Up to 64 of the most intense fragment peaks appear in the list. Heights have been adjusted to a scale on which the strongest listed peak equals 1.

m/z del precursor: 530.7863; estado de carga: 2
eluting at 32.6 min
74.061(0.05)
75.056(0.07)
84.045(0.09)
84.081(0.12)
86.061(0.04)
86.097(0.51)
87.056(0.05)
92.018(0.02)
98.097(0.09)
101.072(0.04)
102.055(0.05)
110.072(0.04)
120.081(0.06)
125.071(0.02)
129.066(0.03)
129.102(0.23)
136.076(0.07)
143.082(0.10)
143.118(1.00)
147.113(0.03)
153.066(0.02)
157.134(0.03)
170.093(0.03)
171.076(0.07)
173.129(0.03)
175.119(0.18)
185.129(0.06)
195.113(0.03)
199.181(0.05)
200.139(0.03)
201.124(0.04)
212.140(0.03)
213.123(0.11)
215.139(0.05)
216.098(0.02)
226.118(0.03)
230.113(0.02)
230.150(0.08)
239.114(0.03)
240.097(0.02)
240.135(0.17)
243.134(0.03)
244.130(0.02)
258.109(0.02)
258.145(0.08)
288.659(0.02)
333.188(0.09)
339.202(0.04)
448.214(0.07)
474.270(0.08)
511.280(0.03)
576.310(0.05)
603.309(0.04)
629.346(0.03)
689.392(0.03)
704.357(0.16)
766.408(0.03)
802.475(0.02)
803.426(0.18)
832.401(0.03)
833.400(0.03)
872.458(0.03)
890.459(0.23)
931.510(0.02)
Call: (cam)-ISVTEGIER 0.85; other 0.15
Elemental formula: C44H77N13O17 | Calculated mass: 1059.5560 Da | Mass error: +1.9 ppm | Bond coverage: 6 of 8 | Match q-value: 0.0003 | Observed mass: 1059.558 Da | Residues the ladder does not order: G6-E8
Interpreted peaks: 175.119: y1, 474.270: y4, 603.309: y5, 704.357: y6, 803.426: y7, 890.459: y8, 258.145: b2, 240.135: b2-18, 339.202: b3-18, 143.118: a1, 230.150: a2, 173.129: internal-VT-28, 201.124: internal-VT, 215.139: internal-IE-28, 243.134: internal-IE, 74.061: immonium T, 84.045: immonium E-18, 86.097: immonium L/I, 102.055: immonium E

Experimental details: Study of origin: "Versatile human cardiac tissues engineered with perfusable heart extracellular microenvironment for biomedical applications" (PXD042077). The sample was sourced from Sus scrofa domesticus. The protease used was trypsin. Spectra from Q Exactive HF, fragmentation method HCD.